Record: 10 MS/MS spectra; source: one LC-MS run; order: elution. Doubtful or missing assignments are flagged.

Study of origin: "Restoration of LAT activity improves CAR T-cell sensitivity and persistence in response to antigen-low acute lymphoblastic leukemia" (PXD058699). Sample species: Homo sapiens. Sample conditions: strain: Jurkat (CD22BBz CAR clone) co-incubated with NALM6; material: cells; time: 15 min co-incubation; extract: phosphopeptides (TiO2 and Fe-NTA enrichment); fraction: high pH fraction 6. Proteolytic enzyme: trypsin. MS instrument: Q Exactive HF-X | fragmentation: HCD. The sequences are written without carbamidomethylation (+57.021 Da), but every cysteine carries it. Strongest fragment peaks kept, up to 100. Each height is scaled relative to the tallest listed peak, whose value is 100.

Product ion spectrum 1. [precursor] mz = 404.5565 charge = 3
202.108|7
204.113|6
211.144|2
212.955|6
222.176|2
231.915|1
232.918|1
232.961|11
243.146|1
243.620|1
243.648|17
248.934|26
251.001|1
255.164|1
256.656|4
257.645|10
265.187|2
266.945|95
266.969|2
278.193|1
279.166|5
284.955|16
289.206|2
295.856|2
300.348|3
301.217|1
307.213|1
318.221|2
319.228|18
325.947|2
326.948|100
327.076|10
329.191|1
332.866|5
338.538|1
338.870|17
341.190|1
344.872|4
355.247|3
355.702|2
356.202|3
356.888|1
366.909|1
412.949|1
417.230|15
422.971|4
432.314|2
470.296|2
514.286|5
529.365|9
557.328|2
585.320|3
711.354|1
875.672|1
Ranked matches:
- AR[Label:13C(6)]GGS[Phospho]PAPLPAK[Label:2H(4)] (very likely, 90%)
PTMs: a heavy SILAC label on R2, phosphorylation on S5 and a SILAC label on K12; Mass error: +0.7 ppm; Precursor neutral mass: 1210.648 Da; Stretches of unproven order: A1-A7, A11-K12
Identified fragments: 222.176 (y2+), 319.228 (y3+), 432.314 (y4+), 529.365 (y5+), 265.187 (y5++), 301.217 (y3-H2O+), 417.230 (b5-H3PO4+), 514.286 (b6-H3PO4+), 257.645 (b6-H3PO4++), 585.320 (b7-H3PO4+)

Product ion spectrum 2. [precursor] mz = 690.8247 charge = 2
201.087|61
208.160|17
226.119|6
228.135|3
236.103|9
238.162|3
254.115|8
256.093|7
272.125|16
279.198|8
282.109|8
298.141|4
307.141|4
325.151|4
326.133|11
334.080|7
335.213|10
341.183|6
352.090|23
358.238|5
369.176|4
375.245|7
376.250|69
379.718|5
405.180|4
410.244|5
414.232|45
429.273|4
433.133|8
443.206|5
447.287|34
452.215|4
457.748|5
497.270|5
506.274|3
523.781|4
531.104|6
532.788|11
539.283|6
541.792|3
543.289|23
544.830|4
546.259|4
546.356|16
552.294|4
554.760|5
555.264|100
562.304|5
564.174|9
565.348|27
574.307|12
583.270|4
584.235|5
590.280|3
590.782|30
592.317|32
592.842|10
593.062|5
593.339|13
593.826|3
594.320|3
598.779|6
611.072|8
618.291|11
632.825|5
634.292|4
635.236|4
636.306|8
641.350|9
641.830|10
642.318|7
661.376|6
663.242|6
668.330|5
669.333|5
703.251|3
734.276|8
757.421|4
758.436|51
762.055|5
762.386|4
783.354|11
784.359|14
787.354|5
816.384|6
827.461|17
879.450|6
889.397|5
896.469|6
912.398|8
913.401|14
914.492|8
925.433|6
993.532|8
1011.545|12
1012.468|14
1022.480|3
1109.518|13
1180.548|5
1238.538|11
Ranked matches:
- AEAPSS[Phospho]PDVAPAGK[Label:2H(4)] (near certain, 99%)
PTMs: phosphorylation on S6 and a SILAC label on K14; Mass error: +5.5 ppm; Precursor neutral mass: 1379.635 Da; Stretches of unproven order: A1-E2, P7-D8, G13-K14
Identified fragments: 208.160 (y2+), 279.198 (y3+), 376.250 (y4+), 447.287 (y5+), 546.356 (y6+), 758.436 (y8+), 379.718 (y8++), 925.433 (y9+), 1012.468 (y10+), 1109.518 (y11+), 555.264 (y11++), 1180.548 (y12+), 590.782 (y12++), 201.087 (b2+), 272.125 (b3+), 369.176 (b4+), 358.238 (y4-H2O+), 827.461 (y9-H3PO4+), 414.232 (y9-H3PO4++), 914.492 (y10-H3PO4+), 457.748 (y10-H3PO4++), 1011.545 (y11-H3PO4+), 506.274 (y11-H3PO4++), 546.259 (y11-H2O++), 541.792 (y12-H3PO4++), 254.115 (b3-H2O+), 341.183 (a4+), 641.830 (precursor-H3PO4++), 226.119 (PAG internal), 298.141 (EAP internal), 334.080 (PSS[Phospho]-H2O internal), 352.090 (PSS[Phospho] internal), 564.174 (PSS[Phospho]PD internal), 663.242 (PSS[Phospho]PDV internal)

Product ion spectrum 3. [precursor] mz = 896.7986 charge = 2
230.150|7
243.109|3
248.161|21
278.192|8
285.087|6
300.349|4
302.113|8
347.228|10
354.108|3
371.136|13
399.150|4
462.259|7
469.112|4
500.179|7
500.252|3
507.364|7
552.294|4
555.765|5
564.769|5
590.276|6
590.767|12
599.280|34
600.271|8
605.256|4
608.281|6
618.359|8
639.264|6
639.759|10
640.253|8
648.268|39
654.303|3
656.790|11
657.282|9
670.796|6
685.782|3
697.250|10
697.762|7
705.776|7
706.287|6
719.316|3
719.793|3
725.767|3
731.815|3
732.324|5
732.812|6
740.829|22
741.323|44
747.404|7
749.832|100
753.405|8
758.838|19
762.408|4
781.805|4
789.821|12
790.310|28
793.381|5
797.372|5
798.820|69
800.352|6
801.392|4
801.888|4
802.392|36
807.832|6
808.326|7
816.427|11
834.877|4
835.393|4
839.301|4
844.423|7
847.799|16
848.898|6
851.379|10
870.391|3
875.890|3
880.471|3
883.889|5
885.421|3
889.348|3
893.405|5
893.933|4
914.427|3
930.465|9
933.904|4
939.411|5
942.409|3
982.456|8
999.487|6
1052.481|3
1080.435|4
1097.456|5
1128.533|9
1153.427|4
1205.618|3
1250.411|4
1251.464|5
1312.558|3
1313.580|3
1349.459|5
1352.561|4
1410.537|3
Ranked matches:
- WDS[Phospho]ES[Phospho]NS[Phospho]ERDVTK (near certain, 99%)
PTMs: phosphorylation on S3, phosphorylation on S5 and phosphorylation on S7; Mass error: +2.0 ppm; Precursor neutral mass: 1791.583 Da; Stretches of unproven order: W1-D2, E4-S7, T12-K13
Identified fragments: 248.161 (y2+), 347.228 (y3+), 462.259 (y4+), 618.359 (y5+), 747.404 (y6+), 302.113 (b2+), 469.112 (b3+), 230.150 (y2-H2O+), 816.427 (y7-H3PO4+), 930.465 (y8-H3PO4+), 1097.456 (y9-H3PO4+), 697.250 (y11-H3PO4++), 371.136 (b3-H3PO4+), 500.179 (b4-H3PO4+), 847.799 (precursor-H3PO4++)

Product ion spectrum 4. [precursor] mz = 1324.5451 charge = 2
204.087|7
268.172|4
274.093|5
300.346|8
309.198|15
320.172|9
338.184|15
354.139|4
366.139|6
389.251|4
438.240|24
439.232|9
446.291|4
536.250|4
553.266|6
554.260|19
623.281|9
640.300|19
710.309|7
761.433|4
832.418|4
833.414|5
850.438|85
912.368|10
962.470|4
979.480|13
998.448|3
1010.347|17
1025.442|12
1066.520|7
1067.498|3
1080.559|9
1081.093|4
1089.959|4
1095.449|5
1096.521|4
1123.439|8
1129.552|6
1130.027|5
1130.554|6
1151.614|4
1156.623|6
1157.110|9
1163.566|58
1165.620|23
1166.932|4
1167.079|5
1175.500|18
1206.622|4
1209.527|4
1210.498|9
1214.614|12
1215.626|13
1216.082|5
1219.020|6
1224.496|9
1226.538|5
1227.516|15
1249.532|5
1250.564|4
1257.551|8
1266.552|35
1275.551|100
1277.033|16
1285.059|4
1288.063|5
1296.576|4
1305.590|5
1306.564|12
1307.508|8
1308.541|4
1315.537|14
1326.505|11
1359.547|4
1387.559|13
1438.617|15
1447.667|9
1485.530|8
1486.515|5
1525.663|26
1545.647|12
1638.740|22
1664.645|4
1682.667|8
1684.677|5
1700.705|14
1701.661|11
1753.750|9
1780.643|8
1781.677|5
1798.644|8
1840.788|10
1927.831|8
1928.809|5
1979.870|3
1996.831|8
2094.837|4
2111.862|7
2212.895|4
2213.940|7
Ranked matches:
- ISHTDS[Phospho]SSDLSDCPSEPLSDEQR[Label:13C(6)] (very likely, 85%)
- ISHTDSS[Phospho]SDLSDCPSEPLSDEQR[Label:13C(6)] (long shot, 10%)
Positional isomers that this scan does not fully resolve.
PTMs: phosphorylation on S6 and a heavy SILAC label on R23; Mass error: +2.6 ppm; Precursor neutral mass: 2647.076 Da; Stretches of unproven order: I1-S2, D12-C13, P17-L18, Q22-R23
Identified fragments under the best match: 309.198 (y2+), 438.240 (y3+), 553.266 (y4+), 640.300 (y5+), 850.438 (y7+), 979.480 (y8+), 1066.520 (y9+), 1163.566 (y10+), 1438.617 (y12+), 1525.663 (y13+), 1638.740 (y14+), 1753.750 (y15+), 1840.788 (y16+), 1927.831 (y17+), 2094.837 (y18+), 1224.496 (y21++), 338.184 (b3+), 439.232 (b4+), 554.260 (b5+), 1010.347 (b9+), 1123.439 (b10+), 1485.530 (b13+), 1798.644 (b16+), 832.418 (y7-H2O+), 833.414 (y7-NH3+), 962.470 (y8-NH3+), 1305.590 (y11-H2O+), 1306.564 (y11-NH3+), 1996.831 (y18-H3PO4+), 2111.862 (y19-H3PO4+), 2212.895 (y20-H3PO4+), 1175.500 (y21-H3PO4++), 1219.020 (y22-H3PO4++), 320.172 (b3-H2O+), 536.250 (b5-H2O+), 623.281 (b6-H3PO4+), 710.309 (b7-H3PO4+), 912.368 (b9-H3PO4+), 1025.442 (b10-H3PO4+), 1227.516 (b12-H3PO4+), 1387.559 (b13-H3PO4+), 1780.643 (b16-H2O+), 1275.551 (precursor-H3PO4++), 1315.537 (precursor-H2O++), 354.139 (HTD internal)

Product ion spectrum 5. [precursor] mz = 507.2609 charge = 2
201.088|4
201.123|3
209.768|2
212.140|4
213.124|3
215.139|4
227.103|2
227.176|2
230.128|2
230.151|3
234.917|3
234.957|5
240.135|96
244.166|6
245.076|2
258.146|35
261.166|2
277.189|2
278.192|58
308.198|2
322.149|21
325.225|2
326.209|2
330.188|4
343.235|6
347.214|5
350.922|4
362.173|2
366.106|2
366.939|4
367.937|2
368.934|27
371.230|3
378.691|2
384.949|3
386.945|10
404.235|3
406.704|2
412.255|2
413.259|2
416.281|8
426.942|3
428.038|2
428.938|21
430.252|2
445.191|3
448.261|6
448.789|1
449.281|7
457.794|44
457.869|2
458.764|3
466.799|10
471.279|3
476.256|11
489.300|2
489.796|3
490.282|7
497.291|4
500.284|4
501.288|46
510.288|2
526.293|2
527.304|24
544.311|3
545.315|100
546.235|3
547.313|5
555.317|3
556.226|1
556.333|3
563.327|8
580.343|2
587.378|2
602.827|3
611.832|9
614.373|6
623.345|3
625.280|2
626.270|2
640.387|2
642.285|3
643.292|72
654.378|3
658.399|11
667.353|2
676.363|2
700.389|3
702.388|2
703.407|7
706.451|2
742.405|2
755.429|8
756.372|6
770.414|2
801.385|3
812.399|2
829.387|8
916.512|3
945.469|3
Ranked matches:
- GSLLPTS[Phospho]PR[Label:13C(6)] (near certain, 99%)
PTMs: phosphorylation on S7 and a heavy SILAC label on R9; Mass error: +2.2 ppm; Precursor neutral mass: 1012.507 Da; Stretches of unproven order: G1-L3, P8-R9
Identified fragments: 278.192 (y2+), 445.191 (y3+), 546.235 (y4+), 643.292 (y5+), 322.149 (y5++), 756.372 (y6+), 378.691 (y6++), 258.146 (b3+), 371.230 (b4+), 261.166 (y2-NH3+), 347.214 (y3-H3PO4+), 448.261 (y4-H3PO4+), 545.315 (y5-H3PO4+), 625.280 (y5-H2O+), 626.270 (y5-NH3+), 658.399 (y6-H3PO4+), 240.135 (b3-H2O+), 230.151 (a3+), 343.235 (a4+), 201.123 (SL internal), 227.176 (LL internal), 366.106 (PTS[Phospho] internal)

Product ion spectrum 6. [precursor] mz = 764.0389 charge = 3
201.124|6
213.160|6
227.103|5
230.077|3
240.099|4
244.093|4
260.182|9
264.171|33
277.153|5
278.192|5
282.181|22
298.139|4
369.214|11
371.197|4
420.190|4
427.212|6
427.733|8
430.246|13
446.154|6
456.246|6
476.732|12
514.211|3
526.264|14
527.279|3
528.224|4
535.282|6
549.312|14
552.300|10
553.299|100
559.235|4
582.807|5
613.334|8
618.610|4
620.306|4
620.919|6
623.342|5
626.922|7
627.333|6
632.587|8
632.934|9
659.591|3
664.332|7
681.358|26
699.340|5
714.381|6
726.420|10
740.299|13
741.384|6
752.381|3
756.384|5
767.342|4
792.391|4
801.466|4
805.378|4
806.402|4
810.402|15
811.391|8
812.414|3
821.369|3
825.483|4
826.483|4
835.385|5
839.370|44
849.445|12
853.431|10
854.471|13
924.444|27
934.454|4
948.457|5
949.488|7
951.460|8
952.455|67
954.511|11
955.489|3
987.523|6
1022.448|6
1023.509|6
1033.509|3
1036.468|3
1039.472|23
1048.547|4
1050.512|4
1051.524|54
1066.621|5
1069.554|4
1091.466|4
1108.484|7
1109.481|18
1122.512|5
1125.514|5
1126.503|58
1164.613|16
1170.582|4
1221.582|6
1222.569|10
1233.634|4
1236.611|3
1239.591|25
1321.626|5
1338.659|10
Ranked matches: not identified
Precursor neutral mass: 2289.095 Da

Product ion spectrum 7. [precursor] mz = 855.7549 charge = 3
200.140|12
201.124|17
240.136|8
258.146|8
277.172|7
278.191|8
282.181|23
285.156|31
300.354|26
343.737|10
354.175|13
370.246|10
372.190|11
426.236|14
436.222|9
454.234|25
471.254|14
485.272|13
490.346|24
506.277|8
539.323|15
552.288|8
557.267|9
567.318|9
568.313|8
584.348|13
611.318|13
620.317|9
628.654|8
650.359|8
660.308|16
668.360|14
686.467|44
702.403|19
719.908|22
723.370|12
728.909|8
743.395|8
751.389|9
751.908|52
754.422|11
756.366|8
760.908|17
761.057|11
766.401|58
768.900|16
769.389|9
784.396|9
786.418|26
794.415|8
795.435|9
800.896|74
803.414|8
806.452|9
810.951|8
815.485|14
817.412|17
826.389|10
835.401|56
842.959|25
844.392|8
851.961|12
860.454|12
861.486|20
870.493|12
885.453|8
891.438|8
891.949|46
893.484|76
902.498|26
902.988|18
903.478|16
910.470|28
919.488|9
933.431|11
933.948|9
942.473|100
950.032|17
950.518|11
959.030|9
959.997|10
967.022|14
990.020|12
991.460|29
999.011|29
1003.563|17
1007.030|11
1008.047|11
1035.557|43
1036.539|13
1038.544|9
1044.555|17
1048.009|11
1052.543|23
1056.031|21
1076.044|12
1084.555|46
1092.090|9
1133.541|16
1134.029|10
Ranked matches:
- VSIGNITLS[Phospho]PAISR[Label:13C(6)]HS[Phospho]PVQM[Oxidation]NR[Label:13C(6)] (likely, 75%)
- VSIGNITLS[Phospho]PAIS[Phospho]R[Label:13C(6)]HSPVQM[Oxidation]NR[Label:13C(6)] (long shot, 15%)
Positional isomers that this scan does not fully resolve.
Precursor neutral mass: 2564.243 Da
Identified fragments under the best match: 766.401 (y6+), 660.308 (y10++), 800.896 (y13++), 991.460 (y16++), 1048.009 (y17++), 471.254 (b5+), 584.348 (b6+), 1133.541 (b11+), 277.172 (y2-H2O+), 506.277 (y4-CH4SO+), 702.403 (y6-CH4SO+), 611.318 (y10-H3PO4++), 751.908 (y13-H3PO4++), 768.900 (y13-CH4SO++), 835.401 (y14-H3PO4++), 891.949 (y15-H3PO4++), 942.473 (y16-H3PO4++), 999.011 (y17-H3PO4++), 1056.031 (y18-H3PO4++), 1084.555 (y19-H3PO4++), 282.181 (b3-H2O+), 454.234 (b5-NH3+), 567.318 (b6-NH3+), 668.360 (b7-NH3+), 891.438 (b16-H2O++), 240.136 (SIG-H2O internal), 258.146 (SIG internal), 285.156 (IGN internal), 372.190 (SIGN internal)

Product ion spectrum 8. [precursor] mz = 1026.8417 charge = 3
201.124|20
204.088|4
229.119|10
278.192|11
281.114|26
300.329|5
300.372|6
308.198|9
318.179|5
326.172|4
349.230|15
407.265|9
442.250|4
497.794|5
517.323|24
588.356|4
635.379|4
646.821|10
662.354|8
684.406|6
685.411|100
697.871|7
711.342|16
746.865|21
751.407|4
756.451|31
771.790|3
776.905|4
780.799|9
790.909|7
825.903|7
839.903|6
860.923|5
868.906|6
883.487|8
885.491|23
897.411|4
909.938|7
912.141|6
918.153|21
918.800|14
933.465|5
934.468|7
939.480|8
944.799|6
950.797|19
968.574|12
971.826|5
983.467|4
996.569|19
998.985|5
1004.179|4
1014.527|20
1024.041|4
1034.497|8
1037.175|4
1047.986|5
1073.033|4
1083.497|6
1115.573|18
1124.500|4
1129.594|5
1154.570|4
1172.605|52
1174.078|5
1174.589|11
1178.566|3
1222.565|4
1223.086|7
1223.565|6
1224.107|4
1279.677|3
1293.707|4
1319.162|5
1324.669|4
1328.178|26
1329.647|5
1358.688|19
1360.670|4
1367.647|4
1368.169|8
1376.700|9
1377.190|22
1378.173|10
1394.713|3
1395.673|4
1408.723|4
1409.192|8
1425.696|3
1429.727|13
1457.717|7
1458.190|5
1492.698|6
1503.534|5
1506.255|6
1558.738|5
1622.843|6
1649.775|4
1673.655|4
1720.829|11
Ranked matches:
- DLPPLVVQR[Label:13C(6)]ES[Phospho]AEEAWGTEEAPAPAPAR[Label:13C(6)] (near certain, 99%)
PTMs: a heavy SILAC label on R9, phosphorylation on S11 and a heavy SILAC label on R28; Mass error: +4.4 ppm; Precursor neutral mass: 3077.503 Da; Stretches of unproven order: D1-L2, P4-V6, V7-E13, P24-A25, P26-R28
Identified fragments: 349.230 (y3+), 517.323 (y5+), 588.356 (y6+), 685.411 (y7+), 756.451 (y8+), 885.491 (y9+), 1014.527 (y10+), 1115.573 (y11+), 1172.605 (y12+), 1358.688 (y13+), 1429.727 (y14+), 1558.738 (y15+), 1222.565 (y22++), 1377.190 (y25++), 1425.696 (y26++), 950.797 (y26+++), 229.119 (b2+), 326.172 (b3+), 635.379 (b6+), 1649.775 (b14+), 1720.829 (b15+), 860.923 (b15++), 1154.570 (y12-H2O+), 1279.677 (y24-H3PO4++), 1328.178 (y25-H3PO4++), 1368.169 (y25-H2O++), 1376.700 (y26-H3PO4++), 1293.707 (b12-H3PO4+), 1622.843 (b15-H3PO4+), 933.465 (b17-H3PO4++), 201.124 (a2+), 308.198 (LPP internal), 407.265 (PPLV internal)

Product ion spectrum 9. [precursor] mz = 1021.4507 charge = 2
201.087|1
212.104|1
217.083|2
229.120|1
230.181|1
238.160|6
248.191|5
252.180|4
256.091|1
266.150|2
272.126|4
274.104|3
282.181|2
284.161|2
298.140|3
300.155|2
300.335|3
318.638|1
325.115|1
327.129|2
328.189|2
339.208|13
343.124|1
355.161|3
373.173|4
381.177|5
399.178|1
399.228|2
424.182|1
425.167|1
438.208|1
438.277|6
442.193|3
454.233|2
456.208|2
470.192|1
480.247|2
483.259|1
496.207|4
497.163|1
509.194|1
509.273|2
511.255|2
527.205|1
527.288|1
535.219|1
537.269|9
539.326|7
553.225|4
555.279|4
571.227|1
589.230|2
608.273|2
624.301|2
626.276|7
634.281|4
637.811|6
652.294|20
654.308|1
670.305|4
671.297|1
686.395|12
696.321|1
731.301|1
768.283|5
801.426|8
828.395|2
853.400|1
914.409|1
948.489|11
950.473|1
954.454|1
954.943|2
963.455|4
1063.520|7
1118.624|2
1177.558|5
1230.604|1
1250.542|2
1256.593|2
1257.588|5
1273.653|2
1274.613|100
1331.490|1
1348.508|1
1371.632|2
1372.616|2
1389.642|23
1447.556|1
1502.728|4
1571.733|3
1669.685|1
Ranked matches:
- VGDTS[Phospho]LDPNDFDFTVTGR[Label:13C(6)] (very likely, 95%)
PTMs: phosphorylation on S5 and a heavy SILAC label on R18; Mass error: +4.7 ppm; Precursor neutral mass: 2040.887 Da; Stretches of unproven order: V1-D3, G17-R18
Identified fragments: 238.160 (y2+), 339.208 (y3+), 438.277 (y4+), 539.326 (y5+), 686.395 (y6+), 801.426 (y7+), 948.489 (y8+), 1063.520 (y9+), 1177.558 (y10+), 1274.613 (y11+), 637.811 (y11++), 1389.642 (y12+), 1502.728 (y13+), 272.126 (b3+), 373.173 (b4+), 768.283 (b7+), 1256.593 (y11-H2O+), 1257.588 (y11-NH3+), 1371.632 (y12-H2O+), 1372.616 (y12-NH3+), 1571.733 (y14-H3PO4+), 355.161 (b4-H2O+), 442.193 (b5-H3PO4+), 555.279 (b6-H3PO4+), 670.305 (b7-H3PO4+), 212.104 (PN internal), 217.083 (DT internal), 229.120 (LD internal), 274.104 (GDT internal), 327.129 (DPN internal), 497.163 (DTS[Phospho]L internal), 589.230 (PNDFD internal)

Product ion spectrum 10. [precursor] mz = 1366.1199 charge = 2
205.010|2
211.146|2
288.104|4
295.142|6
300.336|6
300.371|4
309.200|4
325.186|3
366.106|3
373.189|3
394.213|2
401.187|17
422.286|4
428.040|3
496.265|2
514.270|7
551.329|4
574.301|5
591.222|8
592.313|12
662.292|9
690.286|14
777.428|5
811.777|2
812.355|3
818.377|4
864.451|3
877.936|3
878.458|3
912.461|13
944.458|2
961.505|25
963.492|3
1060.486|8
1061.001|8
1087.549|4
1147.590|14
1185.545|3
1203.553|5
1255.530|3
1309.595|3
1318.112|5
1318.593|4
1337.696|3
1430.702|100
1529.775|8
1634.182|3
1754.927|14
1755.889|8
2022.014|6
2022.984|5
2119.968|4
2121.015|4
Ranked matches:
- S[Phospho]MSLIPTS[Phospho]PQVPGEWPSPEELGAR[Label:13C(6)] (toss-up, 50%)
- SMS[Phospho]LIPTS[Phospho]PQVPGEWPSPEELGAR[Label:13C(6)] (toss-up, 45%)
Positional isomers that this scan does not fully resolve.
Precursor neutral mass: 2730.225 Da
Identified fragments under the best match: 309.200 (y3+), 422.286 (y4+), 551.329 (y5+), 777.428 (y7+), 864.451 (y8+), 961.505 (y9+), 1147.590 (y10+), 1430.702 (y13+), 1529.775 (y14+), 877.936 (y16++), 2119.968 (y19+), 1060.486 (y19++), 912.461 (y17-H3PO4++), 2022.014 (y19-H3PO4+), 288.104 (b3-H3PO4+), 401.187 (b4-H3PO4+), 514.270 (b5-H3PO4+), 1203.553 (b11-H3PO4+), 211.146 (IP internal), 325.186 (PQV internal), 366.106 (PTS[Phospho] internal), 591.222 (PTS[Phospho]PQ internal), 690.286 (PTS[Phospho]PQV internal)